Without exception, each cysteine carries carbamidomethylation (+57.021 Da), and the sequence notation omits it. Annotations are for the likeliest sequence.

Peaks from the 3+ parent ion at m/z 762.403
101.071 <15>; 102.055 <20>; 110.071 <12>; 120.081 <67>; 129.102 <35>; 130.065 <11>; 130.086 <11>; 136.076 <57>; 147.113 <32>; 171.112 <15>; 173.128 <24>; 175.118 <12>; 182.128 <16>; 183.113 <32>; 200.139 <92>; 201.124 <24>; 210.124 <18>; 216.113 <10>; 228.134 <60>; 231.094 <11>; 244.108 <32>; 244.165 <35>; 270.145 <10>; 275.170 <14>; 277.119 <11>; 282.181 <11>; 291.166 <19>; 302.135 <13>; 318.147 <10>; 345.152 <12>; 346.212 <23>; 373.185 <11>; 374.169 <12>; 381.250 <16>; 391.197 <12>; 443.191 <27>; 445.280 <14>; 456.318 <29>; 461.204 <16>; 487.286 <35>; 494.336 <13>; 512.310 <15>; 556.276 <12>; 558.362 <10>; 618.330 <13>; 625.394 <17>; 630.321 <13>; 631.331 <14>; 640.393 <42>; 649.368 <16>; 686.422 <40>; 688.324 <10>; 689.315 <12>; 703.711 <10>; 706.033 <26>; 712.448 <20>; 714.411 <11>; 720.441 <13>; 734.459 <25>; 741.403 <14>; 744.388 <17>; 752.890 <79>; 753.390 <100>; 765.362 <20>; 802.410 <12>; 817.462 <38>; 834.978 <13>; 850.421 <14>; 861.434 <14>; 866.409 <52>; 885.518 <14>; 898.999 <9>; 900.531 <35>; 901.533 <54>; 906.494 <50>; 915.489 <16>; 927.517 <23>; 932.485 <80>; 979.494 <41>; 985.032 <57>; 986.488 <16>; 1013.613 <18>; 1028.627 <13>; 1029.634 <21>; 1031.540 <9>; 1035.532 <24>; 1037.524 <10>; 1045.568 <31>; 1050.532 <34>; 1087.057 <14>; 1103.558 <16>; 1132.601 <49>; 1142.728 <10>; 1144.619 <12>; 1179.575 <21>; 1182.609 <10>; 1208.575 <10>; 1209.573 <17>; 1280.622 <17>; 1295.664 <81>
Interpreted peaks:
147.113 y1
244.165 y2
1031.540 y9
1144.619 y10
714.411 y13^2+
834.978 y15^2+
898.999 y16^2+
927.517 y17^2+
171.112 b2
318.147 b3
129.102 y1-H2O
130.086 y1-NH3
101.071 imm. Q
Likeliest peptide: LGM(ox)NGQQIALVLDKQTDSLPK - 90%
Modifications: oxidation on M3
Formula: C98H169N27O33S
Matched intensity: 9%
Cleavages seen: 10 of 20
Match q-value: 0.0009
Residues whose order the peaks leave open: L1-G2, Q7-I8, A9-V11, D13-L19
Likely co-fragmented peptide: GWTEALTM(ox)MPVGSK (2+, m/z 762.36): b2 244.108, y3 291.166, b3 345.152, y5 487.286, y6 618.330, y7 765.362, y8 866.409, y9 979.494, y10 1050.532, y11 1179.575, y12 1280.622

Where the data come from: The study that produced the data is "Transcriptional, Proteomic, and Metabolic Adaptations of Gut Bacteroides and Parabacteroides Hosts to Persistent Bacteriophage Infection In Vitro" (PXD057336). Digested with trypsin. Acquired on Orbitrap Exploris 480 with HCD.